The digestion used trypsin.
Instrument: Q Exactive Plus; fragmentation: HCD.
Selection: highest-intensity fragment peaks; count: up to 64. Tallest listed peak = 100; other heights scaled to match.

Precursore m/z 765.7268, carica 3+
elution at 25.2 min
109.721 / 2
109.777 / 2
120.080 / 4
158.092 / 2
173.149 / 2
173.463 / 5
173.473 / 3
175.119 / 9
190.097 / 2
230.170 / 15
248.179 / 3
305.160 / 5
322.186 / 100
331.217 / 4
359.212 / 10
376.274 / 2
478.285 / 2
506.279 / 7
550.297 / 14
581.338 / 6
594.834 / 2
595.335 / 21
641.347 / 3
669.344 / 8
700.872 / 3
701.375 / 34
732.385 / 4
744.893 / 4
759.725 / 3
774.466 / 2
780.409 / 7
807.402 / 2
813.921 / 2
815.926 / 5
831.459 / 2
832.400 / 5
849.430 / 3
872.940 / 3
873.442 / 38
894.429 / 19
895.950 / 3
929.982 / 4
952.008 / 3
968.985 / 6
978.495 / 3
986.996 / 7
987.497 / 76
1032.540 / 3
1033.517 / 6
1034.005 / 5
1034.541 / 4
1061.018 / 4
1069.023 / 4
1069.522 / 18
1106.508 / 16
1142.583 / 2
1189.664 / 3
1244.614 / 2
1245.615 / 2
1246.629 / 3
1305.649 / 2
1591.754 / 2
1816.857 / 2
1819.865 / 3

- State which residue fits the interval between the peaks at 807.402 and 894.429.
  For a gap of 87.027, the match is serine (S), with residue mass 87.032.

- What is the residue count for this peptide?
  The peptide has 15 residues.

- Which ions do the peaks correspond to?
  120.080 → F immonium
158.092 → y1-NH3
175.119 → y1
230.170 → tag ion
305.160 → y2-NH3
322.186 → y2
331.217 → a1
359.212 → b1
478.285 → a2
506.279 → b2
550.297 → y4
595.335 → b5^2
641.347 → a3
669.344 → b3
701.375 → b7^2
732.385 → y11^2
744.893 → b8^2
759.725 → precursor-H2O^3
780.409 → b9^2
807.402 → y7
813.921 → y12^2
815.926 → b10^2
831.459 → internal FYYK[TMT6plex]
832.400 → b4
873.442 → b11^2
894.429 → y8
929.982 → b12^2
968.985 → y14^2
978.495 → b13-H2O^2
987.497 → b13^2
1106.508 → y10
1189.664 → b5

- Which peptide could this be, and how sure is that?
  {"[TMT6plex]-EFYYK[TMT6plex]PDSAADLDFR": 0.99}